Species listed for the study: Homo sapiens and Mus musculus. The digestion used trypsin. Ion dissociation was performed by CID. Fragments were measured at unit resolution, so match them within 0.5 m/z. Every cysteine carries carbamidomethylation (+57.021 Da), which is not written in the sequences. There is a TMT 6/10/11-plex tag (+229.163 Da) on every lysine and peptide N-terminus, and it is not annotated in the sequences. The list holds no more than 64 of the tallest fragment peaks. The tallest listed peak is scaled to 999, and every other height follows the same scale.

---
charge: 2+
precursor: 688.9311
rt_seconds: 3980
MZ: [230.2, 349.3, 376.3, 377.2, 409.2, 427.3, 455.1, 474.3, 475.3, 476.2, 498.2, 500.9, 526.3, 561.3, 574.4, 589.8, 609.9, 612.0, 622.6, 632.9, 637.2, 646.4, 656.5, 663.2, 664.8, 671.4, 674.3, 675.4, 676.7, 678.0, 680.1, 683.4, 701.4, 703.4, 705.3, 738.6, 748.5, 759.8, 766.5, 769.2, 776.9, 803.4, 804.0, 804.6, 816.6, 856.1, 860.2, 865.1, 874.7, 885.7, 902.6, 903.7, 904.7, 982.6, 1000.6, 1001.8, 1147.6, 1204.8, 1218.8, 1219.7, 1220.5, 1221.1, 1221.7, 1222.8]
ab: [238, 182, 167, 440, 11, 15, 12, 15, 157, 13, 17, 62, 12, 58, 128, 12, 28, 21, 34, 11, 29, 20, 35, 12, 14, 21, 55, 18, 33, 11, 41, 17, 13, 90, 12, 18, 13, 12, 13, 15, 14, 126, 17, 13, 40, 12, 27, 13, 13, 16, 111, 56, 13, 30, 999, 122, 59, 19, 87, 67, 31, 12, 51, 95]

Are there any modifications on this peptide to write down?
No, none to report.

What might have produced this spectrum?
FPSIEVVK (secure)

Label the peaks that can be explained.
376.3 y1, 475.3 y2, 574.4 y3, 703.4 y4, 816.6 y5, 1000.6 y7, 500.9 y7^2, 377.2 b1, 561.3 b3, 674.3 b4, 803.4 b5, 902.6 b6, 982.6 y7-18, 656.5 b4-18, 349.3 a1, 680.1 parent-18^2, 476.2 y2 13C, 675.4 b4 13C, 1001.8 y7 13C

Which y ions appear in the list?
y1, y2, y3, y4, y5 and y7.

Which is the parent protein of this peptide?
TRAF-interacting protein with FHA domain-containing protein A (Tifa, Q793I8, Mus musculus), residues 41 to 48.